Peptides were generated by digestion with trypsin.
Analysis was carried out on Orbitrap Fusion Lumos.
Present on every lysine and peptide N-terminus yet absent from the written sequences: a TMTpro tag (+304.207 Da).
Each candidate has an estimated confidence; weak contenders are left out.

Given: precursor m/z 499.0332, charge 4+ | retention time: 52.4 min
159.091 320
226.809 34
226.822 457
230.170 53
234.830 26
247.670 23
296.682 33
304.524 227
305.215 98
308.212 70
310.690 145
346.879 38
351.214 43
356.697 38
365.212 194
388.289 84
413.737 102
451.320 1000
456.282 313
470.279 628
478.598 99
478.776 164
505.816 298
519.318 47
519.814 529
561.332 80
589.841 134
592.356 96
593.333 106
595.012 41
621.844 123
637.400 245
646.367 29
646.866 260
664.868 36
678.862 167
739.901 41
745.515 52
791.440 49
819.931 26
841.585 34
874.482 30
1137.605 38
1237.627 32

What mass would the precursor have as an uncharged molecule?
In daltons, 1992.104, from (m/z − 1.00728) × 4.

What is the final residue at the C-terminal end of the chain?
The residue is lysine (K).

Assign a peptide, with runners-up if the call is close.
MRHPLVM[Oxidation]GNWK (confident)

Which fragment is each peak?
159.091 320 W immonium
226.809 34 ?
226.822 457 ?
230.170 53 ?
234.830 26 ?
247.670 23 ?
296.682 33 b2^2
304.524 227 ?
305.215 98 cleaved tag
308.212 70 ?
310.690 145 y2-NH3^2
346.879 38 b6^3
351.214 43 ?
356.697 38 b3-NH3^2
365.212 194 b3^2
388.289 84 ?
413.737 102 b4^2
451.320 1000 y1
456.282 313 ?
470.279 628 b5^2
478.598 99 ?
478.776 164 ?
505.816 298 ?
519.318 47 ?
519.814 529 b6^2
561.332 80 ?
589.841 134 ?
592.356 96 b2
593.333 106 b7^2
595.012 41 ?
621.844 123 b8^2
637.400 245 y2
646.367 29 ?
646.866 260 ?
664.868 36 ?
678.862 167 b9^2
739.901 41 ?
745.515 52 ?
791.440 49 y4-NH3
819.931 26 ?
841.585 34 ?
874.482 30 ?
1137.605 38 ?
1237.627 32 ?